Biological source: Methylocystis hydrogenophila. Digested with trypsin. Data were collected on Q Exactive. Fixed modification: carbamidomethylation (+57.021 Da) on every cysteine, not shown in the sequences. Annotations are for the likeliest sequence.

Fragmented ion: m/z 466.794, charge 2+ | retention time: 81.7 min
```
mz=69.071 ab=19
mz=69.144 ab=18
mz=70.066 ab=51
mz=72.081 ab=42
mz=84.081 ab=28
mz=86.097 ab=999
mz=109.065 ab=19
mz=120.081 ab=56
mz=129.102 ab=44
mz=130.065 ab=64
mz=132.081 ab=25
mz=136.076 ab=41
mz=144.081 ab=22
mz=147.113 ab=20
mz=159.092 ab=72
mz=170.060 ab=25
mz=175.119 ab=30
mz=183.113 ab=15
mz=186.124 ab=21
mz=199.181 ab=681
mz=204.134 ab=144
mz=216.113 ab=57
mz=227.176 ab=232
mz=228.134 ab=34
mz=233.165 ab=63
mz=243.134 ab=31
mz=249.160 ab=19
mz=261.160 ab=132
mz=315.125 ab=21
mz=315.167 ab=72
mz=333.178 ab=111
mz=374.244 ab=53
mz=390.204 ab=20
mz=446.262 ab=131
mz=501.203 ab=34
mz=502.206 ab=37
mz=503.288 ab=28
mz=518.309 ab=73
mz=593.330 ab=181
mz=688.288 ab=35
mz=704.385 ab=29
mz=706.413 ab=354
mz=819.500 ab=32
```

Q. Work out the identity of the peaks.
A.
147.11  y1
204.13  y2
333.18  y3
446.26  y4
593.33  y5
706.41  y6
819.50  y7
227.18  b2
129.10  y1-H2O
186.12  y2-H2O
315.17  y3-H2O
199.18  a2
233.17  internal IF-CO
243.13  internal LE
261.16  internal IF
374.24  internal IIF
390.20  internal FLE
503.29  internal IFLE
84.08  imm K-NH3
86.10  imm L/I
120.08  imm F

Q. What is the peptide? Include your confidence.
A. {"LIIFLEGK": "99%"}